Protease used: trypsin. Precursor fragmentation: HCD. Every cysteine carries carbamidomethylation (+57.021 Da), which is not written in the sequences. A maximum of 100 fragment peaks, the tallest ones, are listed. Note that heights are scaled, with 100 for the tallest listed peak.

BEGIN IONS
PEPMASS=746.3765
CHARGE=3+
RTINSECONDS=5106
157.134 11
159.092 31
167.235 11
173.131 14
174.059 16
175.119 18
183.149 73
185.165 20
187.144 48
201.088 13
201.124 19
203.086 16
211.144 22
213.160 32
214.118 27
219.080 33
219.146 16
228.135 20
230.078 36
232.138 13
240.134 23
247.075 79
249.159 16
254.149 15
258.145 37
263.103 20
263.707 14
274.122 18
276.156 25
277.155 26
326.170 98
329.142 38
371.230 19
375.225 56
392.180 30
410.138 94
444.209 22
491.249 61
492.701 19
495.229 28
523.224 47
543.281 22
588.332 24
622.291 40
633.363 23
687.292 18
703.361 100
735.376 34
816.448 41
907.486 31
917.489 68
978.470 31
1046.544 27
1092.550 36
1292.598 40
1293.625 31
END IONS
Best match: MDYIVLPIDMETIDNVVEK (very high)
Formula: C99H161N21O33S2
Calculated monoisotopic mass: 2236.1007 Da
Precursor error: +3.1 ppm
Intensity explained: 67%
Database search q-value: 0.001
Cleavage: one end was not made by the enzyme
Order not fixed by the main ion series: M1-D2, P7-I8, D9-M10, N15-V16, E18-K19
Annotation: {"internal LP-CO": 183.149, "internal IV-CO": 185.165, "internal LP": 211.144, "internal IV": 213.160, "internal NV": 214.118, "a_2": 219.080, "internal DN": 230.078, "b_2": 247.075, "internal YI-CO": 249.159, "y_2-H2O": 258.145, "y_2": 276.156, "internal YI": 277.155, "internal PID": 326.170, "y_3": 375.225, "internal DYI": 392.180, "b_3": 410.138, "internal TIDN": 444.209, "internal DYIV": 491.249, "a_4": 495.229, "b_4": 523.224, "y_5": 588.332, "b_5": 622.291, "y_6": 703.361, "b_6": 735.376, "y_7": 816.448, "y_8": 917.489, "y_9": 1046.544, "y_11": 1292.598}